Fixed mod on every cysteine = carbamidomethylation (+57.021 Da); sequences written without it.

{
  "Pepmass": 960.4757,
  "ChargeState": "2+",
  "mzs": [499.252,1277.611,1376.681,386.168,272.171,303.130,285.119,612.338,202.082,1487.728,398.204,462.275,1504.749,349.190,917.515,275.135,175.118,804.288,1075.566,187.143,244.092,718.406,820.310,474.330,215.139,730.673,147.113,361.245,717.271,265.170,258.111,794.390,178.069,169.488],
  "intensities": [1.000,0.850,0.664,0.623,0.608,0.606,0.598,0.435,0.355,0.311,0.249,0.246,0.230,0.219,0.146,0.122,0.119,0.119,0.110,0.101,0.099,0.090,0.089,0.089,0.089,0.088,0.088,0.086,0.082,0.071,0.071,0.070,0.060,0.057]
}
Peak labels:
147.113,y(1)
187.143,TI-CO internal
202.082,b(2)
215.139,TI internal
275.135,a(3)
285.119,b(3)-H2O
303.130,b(3)
361.245,y(3)
398.204,b(4)-H2O
474.330,y(4)
718.406,y(6)
1075.566,y(9)
1277.611,y(11)
1376.681,y(12)
1487.728,y(13)-NH3
1504.749,y(13)
Candidates, best first:
1. SNTIQVSDEDLDEITIK - 0.99
Modifications: none; Monoisotopic mass: 1918.9371 Da; Matched intensity: 52%; Bonds covered: 10 of 16; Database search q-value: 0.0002; Protein match: Uncharacterized protein LOC113495034 (LOC113495034, A0A7E5VMI8); Protein's organism: Trichoplusia ni; Neutral mass: 1918.937 Da

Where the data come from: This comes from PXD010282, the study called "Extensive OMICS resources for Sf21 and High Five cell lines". The study's record names Spodoptera frugiperda and Trichoplusia ni. Conditions of this sample: strain: High Five; material: cells; extract: tryptic peptides, high pH reversed-phase prefractionated; method: MaxQuant Andromeda peak list, HCD FTMS. Digest: trypsin. These are deconvoluted peaks, so an ion of higher charge, the precursor included, can appear at its 1+ m/z.